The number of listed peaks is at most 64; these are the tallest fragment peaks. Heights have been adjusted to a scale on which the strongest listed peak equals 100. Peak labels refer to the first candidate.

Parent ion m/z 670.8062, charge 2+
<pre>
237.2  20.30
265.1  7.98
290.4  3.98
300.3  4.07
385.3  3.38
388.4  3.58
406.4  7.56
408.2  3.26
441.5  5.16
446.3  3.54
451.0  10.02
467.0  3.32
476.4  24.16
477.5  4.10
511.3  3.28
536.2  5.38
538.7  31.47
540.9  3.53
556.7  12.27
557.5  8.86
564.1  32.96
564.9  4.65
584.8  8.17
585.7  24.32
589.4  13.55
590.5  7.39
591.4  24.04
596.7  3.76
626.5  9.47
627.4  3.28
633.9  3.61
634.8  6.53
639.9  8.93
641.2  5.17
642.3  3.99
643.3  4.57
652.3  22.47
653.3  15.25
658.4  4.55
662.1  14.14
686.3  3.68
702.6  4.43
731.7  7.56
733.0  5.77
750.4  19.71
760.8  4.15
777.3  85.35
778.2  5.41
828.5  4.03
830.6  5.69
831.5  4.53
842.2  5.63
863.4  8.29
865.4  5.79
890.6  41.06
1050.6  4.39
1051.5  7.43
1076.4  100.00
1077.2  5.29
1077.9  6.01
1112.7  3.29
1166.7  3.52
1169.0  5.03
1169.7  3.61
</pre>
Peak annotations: 476.4 [y3 +WDR], 591.4 [y4 +D], 777.3 [y5 +W], 890.6 [y6 +I], 1076.4 [y7 +W], 538.7 [y7^2+], 265.1 [b2 +TY], 451.0 [b3 +W], 564.1 [b4 +I], 750.4 [b5 +W], 865.4 [b6 +D], 1051.5 [b7 +W], 237.2 [a2], 662.1 [precursor-H2O^2+], 477.5 [y3 M+1], 564.9 [b4 M+1], 778.2 [y5 M+1]
Possible peptides:
1. TYWIWDWDR (confidence 99%)
Chemical formula: C66H81N15O16 | Theoretical neutral mass: 1339.5986 Da | Mass error: -0.5 ppm | Bond coverage: 6 of 8 | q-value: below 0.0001 | Neutral mass: 1339.598 Da

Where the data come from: Organism of origin: Verticillium longisporum. Experimental condition: strain: Vl43; material: culture supernatant (exoproteome); medium: simulated xylem medium; time: 4 days in test medium after 4 days pre-culture. Proteins were subjected to digestion with trypsin. Mass spectrometer: LTQ Orbitrap Velos. Fragmentation method: CID. Expect fragment mass errors of up to 0.5 m/z.